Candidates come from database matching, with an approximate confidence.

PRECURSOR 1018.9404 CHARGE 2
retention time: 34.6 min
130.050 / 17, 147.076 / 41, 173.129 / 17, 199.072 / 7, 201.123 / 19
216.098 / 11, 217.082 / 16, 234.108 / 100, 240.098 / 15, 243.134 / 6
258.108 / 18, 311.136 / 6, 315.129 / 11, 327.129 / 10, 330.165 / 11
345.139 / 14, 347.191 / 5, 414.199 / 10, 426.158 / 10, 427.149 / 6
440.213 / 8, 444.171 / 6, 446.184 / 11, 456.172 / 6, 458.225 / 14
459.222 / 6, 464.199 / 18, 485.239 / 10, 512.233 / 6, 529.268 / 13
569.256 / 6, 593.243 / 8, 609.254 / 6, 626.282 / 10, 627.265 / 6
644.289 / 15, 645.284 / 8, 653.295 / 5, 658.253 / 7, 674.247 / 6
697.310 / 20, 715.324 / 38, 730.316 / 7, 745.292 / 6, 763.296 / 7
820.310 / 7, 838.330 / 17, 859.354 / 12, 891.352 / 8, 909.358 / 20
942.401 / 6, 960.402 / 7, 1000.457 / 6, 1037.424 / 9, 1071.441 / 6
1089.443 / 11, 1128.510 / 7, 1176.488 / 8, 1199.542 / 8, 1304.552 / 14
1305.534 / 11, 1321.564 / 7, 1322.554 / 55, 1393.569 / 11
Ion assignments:
m/z 147.076: y(1) +Q
m/z 234.108: y(2) +S
m/z 464.199: y(4) +TQ[Deamidated]
m/z 593.243: y(5) +E
m/z 838.330: y(8) +GGM
m/z 909.358: y(9) +A
m/z 1037.424: y(10) +Q
m/z 1322.554: y(13) +PTS
m/z 1393.569: y(14) +A
m/z 201.123: b(2) +SL
m/z 330.165: b(3) +E
m/z 458.225: b(4) +Q
m/z 529.268: b(5) +A
m/z 644.289: b(6) +D
m/z 715.324: b(7) +A
m/z 1000.457: b(10) +PTS
m/z 1128.510: b(11) +Q
m/z 1199.542: b(12) +A
m/z 130.050: y(1)-NH3
m/z 216.098: y(2)-H2O
m/z 217.082: y(2)-NH3
m/z 345.139: y(3)-H2O
m/z 446.184: y(4)-H2O
m/z 763.296: y(7)-H2O
m/z 820.310: y(8)-H2O
m/z 891.352: y(9)-H2O
m/z 1304.552: y(13)-H2O
m/z 1305.534: y(13)-NH3
m/z 440.213: b(4)-H2O
m/z 512.233: b(5)-NH3
m/z 626.282: b(6)-H2O
m/z 627.265: b(6)-NH3
m/z 697.310: b(7)-H2O
m/z 173.129: a(2)
m/z 240.098: internal-EQ-H2O
m/z 243.134: internal-LE
m/z 258.108: internal-EQ
m/z 315.129: internal-QAD
m/z 414.199: internal-PTSQ
m/z 444.171: internal-EQAD
Interpretation: SLEQADAPTSQAGGMETQ[Deamidated]SQ
Match confidence: 99%
Monoisotopic mass: 2035.8640 Da
Mass error: +1.1 ppm
Share of listed intensity explained: 79%
Cleavages seen: 13 of 19
Source protein: Syncoilin (SYNC, Q9H7C4)
Species: Homo sapiens
Measured neutral mass: 2035.866 Da
Residues the ladder does not order: S1-L2, P8-S10, G13-M15, T17-Q18

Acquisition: Sample species: Homo sapiens. Fragmentation | HCD.